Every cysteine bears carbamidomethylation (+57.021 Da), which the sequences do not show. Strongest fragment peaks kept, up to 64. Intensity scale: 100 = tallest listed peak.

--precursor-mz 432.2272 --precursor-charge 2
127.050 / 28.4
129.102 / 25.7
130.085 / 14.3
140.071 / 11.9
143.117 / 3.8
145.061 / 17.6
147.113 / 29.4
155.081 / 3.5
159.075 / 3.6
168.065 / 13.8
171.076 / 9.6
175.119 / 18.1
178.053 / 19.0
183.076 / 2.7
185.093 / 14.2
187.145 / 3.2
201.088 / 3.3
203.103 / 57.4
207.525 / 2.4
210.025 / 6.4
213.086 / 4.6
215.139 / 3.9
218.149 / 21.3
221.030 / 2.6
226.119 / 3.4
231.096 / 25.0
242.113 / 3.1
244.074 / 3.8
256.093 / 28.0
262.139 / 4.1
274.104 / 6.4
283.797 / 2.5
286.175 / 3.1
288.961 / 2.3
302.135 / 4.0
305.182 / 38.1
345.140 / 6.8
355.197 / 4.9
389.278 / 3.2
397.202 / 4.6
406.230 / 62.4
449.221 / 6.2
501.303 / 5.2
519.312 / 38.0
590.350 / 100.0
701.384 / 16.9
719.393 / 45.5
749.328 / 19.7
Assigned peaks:
y_1-H2O 129.102
y_1-NH3 130.085
b_1 145.061
y_1 147.113
internal SA 159.075
internal EA-H2O 183.076
internal LT-CO 187.145
internal EA 201.088
internal LT 215.139
y_2 218.149
b_2-H2O 256.093
b_2 274.104
internal ALT 286.175
y_3 305.182
b_3 345.140
y_4 406.230
y_5-H2O 501.303
y_5 519.312
y_6 590.350
y_7-H2O 701.384
y_7 719.393
Candidate: (+43.01)-TEALTSAK
Confidence: 0.90
Modifications: carbamylation on the N-terminus; Formula: C35H62N10O15; Calculated mass: 862.4396 Da; Stretches of unproven order: none

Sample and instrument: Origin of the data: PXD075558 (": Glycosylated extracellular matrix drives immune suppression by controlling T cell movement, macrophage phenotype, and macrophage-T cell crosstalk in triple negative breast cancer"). The sample material stems from Homo sapiens. Protein digestion was performed with trypsin. Spectra were acquired on Q Exactive.